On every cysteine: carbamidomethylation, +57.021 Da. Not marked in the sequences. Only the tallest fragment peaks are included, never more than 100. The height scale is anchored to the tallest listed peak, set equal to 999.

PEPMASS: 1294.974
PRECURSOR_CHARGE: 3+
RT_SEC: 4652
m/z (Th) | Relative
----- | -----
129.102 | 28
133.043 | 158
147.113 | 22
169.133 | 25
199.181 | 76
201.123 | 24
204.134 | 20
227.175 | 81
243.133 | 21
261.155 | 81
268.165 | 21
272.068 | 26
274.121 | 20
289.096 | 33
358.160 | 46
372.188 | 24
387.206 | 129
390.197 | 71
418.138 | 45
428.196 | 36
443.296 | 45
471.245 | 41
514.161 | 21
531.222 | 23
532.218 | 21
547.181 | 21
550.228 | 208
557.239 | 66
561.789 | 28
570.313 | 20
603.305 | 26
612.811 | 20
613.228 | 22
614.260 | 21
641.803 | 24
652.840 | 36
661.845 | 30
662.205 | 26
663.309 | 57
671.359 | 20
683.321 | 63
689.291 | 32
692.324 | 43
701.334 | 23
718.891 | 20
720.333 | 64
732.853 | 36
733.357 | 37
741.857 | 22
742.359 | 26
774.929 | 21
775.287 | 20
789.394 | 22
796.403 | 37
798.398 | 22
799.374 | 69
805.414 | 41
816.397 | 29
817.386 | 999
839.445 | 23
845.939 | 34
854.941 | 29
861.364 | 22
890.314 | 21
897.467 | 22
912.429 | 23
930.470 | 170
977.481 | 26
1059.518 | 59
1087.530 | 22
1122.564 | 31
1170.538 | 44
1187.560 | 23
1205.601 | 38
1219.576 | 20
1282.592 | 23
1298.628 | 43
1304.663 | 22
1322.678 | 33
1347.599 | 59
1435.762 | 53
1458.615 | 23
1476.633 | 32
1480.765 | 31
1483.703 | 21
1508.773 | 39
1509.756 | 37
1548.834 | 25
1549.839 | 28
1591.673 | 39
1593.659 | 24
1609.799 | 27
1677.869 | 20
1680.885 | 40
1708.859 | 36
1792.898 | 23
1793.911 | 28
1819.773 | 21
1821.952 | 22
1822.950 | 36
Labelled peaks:
y8+: 817.386
y5+: 550.228
y9+: 930.470
imm C(cam): 133.043
b3+: 387.206
b2+: 227.175
y3+: 261.155
a2+: 199.181
y4+: 390.197
PGLCQ(deam) internal: 557.239
y7+: 720.333
y10+: 1059.518
y12+: 1347.599
y6+: 663.309
LED internal: 358.160
ECQ internal: 418.138
y11-NH3+: 1170.538
b12+: 1298.628
ILED internal: 471.245
b15++: 805.414
a16+: 1680.885
y14+: 1591.673
b14+: 1508.773
b15-H2O++: 796.403
LCPG internal: 428.196
b16+: 1708.859
b17+ isotope: 1822.950
b16-H2O++: 845.939
CQ internal: 289.096
y13+: 1476.633
a14+: 1480.765
b16++: 854.941
y1-H2O+: 129.102
b15+: 1609.799
y4-H2O+: 372.188
TV internal: 201.123
y13-H2O+: 1458.615
CQEL internal: 531.222
y11+: 1187.560
b10+: 1087.530
y1+: 147.113
b17+: 1821.952
LE internal: 243.133
y16+: 1819.773
LPG internal: 268.165
ECQE internal: 547.181
PGLCQ(deam)G internal: 614.260
y33+++: 1219.576
y2+: 204.134
LC internal: 274.121
Sequence: ILCPGGEGFRPNPITVILEDIDECQELPGLCQ(deam)GGK
Match confidence: 0.90
Molecular formula: C167H268N44O56S3
Calculated monoisotopic mass: 3881.8638 Da
Explained intensity: 70%
Measured neutral mass: 3881.900 Da

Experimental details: organism=Homo sapiens. Conditions of this sample: clinical group: histologically normal; time: fetal; material: testis; extract: basic reversed-phase peptide fractionation; method: basic reversed-phase fractionation, LTQ Orbitrap Elite; fraction: 22. For digestion, trypsin was used. The experiment used HCD for fragmentation.